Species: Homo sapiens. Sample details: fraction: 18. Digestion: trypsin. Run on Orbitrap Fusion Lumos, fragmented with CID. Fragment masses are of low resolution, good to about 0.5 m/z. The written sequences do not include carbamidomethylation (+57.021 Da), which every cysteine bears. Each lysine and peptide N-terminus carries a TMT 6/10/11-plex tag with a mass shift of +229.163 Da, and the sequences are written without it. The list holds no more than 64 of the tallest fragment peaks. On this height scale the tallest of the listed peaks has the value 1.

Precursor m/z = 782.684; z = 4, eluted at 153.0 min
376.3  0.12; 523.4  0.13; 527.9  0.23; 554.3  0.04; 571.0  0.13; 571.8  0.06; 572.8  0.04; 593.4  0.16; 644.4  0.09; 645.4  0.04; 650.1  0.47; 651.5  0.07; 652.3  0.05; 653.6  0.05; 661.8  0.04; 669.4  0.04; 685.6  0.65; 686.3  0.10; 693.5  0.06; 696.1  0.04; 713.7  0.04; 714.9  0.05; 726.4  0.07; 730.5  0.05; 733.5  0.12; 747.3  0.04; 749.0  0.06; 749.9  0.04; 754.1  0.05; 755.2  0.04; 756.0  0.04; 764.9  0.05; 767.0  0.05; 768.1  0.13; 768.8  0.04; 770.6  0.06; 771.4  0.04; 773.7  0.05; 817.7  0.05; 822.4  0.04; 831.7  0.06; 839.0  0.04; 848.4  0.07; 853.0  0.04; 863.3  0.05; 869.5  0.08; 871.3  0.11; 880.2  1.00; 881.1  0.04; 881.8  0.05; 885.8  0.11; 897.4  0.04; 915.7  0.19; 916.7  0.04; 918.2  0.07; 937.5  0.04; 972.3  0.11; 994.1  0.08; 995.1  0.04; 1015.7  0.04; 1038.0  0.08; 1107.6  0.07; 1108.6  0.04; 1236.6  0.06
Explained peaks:
y1 376.3
y2 523.4
b9^2+ 527.9
b10^2+ 593.4
b4 644.4
b4 13C 645.4
b11^2+ 650.1
b12^2+ 685.6
b7 869.5
y14-H2O^2+ or y14-NH3^2+ 871.3
y14^2+ 880.2
y15^2+ 915.7
y6 937.5
y16^2+ 972.3
y17^2+ 1038.0
Matches:
- STLLPGANAMLAPPEGQTVLDGLEFK, 0.90
PTMs: only the fixed ones; Chemical formula: C135[13C]8H233N31[15N]2O42S; Source protein: Structural maintenance of chromosomes protein 2 (SMC2, O95347); Protein positions: 1046-1071; Peptide ends: one end was not made by the enzyme